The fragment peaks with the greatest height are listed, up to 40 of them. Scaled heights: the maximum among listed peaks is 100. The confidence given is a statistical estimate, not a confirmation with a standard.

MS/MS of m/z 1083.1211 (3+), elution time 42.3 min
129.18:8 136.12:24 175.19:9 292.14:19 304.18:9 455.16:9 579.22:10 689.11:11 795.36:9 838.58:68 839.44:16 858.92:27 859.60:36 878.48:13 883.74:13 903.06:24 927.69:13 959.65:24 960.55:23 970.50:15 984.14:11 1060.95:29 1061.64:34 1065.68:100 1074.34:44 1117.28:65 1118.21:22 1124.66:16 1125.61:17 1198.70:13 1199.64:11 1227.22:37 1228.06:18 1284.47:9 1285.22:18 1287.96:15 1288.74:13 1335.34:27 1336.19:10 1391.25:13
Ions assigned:
mz,ion
1065.68,y20²⁺
838.58,y16²⁺
1117.28,y21²⁺
1227.22,y23²⁺
1335.34,y25²⁺
959.65,y18²⁺
136.12,immonium Y
903.06,y17²⁺ or y8
1198.70,y22²⁺
579.22,b5
175.19,y1
795.36,b7
1284.47,y24²⁺
Candidate peptides:
- ASYQETDGYCPDLEPSDSEAEGEGSKETPR	90%
Chemical formula: C133H199N35O58S
Theoretical neutral mass: 3246.3419 Da
Error: -0.1 ppm
Intensity explained: 46%
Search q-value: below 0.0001
From protein: Protein Jade-3 (Jade3, Q6IE82)
Residues: 759-788
Species: Mus musculus
Stretches of unproven order: A1-E5, P11-D12, L13-E14, P15-P29

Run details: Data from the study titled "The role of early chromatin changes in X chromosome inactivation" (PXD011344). The sample under study is from Mus musculus. The proteins had been digested by trypsin. Fragmentation was carried out by HCD, with Orbitrap Fusion as the instrument. Fragment masses are of low resolution, good to about 0.5 m/z.